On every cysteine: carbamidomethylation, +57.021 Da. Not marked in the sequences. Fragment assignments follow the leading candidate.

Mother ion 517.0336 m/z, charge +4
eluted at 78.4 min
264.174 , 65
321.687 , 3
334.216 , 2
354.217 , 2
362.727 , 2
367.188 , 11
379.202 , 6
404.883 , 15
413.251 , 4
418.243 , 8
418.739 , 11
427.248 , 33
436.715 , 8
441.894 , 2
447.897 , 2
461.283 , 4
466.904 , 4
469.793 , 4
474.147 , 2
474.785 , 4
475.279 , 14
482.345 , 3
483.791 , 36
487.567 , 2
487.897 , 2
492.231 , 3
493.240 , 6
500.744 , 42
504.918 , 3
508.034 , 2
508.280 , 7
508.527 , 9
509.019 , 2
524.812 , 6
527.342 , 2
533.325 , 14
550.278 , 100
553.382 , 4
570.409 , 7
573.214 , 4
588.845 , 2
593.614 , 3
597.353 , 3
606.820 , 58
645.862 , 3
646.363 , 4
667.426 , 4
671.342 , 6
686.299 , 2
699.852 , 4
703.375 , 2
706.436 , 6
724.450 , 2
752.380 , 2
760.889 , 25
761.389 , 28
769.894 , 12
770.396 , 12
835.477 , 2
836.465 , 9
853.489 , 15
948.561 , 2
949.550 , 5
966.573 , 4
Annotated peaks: 550.278 (y9++); 264.174 (y4++); 606.820 (y10++); 500.744 (y8++); 483.791 (b9++); 427.248 (b8++); 761.389 (b14-H2O++ 13C); 760.889 (b14-H2O++); 404.883 (y10+++); 853.489 (b8); 533.325 (b10++); 475.279 (b9-NH3++); 770.396 (b14++ 13C); 769.894 (b14++); 367.188 (y9+++); 418.739 (b8-NH3++); 836.465 (b8-NH3); 418.243 (b8-H2O++); 436.715 (y7++); 379.202 (y6++); 706.436 (b7-H2O); 671.342 (y11++); 524.812 (b10-NH3++); 949.550 (b9-NH3); 699.852 (y12++); 474.785 (b9-H2O++); 966.573 (b9); 466.904 (y12+++); 667.426 (b6); 553.382 (b5); 646.363 (b12-H2O++ 13C); 482.345 (b4); 645.862 (b12-H2O++); 597.353 (b11++); 504.918 (y13+++); 321.687 (y5++); 492.231 (y8-NH3++); 447.897 (y11+++); 703.375 (b13-H2O++); 474.147 (int QDDD); 334.216 (b6++); 362.727 (b7++); 835.477 (b8-H2O); 527.342 (y4); 588.845 (b11-NH3++); 948.561 (b9-H2O); 724.450 (b7); 354.217 (b7-NH3++)
Best match: VRILANGEIVQDDDPRVR (prob. 0.99)
Modified residues: none | Mass error: -1.1 ppm | Explained intensity: 91% | Protein's organism: Mus musculus | Measured neutral mass: 2064.105 Da | Stretches of unproven order: V1-L4, P15-R18

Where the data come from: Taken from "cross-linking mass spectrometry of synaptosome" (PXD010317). The sample was taken from Mus musculus. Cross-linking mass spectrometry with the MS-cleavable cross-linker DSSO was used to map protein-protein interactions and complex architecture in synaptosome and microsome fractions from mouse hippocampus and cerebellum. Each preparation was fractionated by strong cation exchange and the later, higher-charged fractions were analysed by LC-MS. Sample details: run type: fraction series; strain: C57BL/6; material: hippocampus; extract: synaptosome fraction; treatment: DSSO cross-linking; fraction: SCX fraction 18. Proteins were proteolysed with trypsin. How were the spectra acquired? On LTQ Orbitrap Elite, using CID.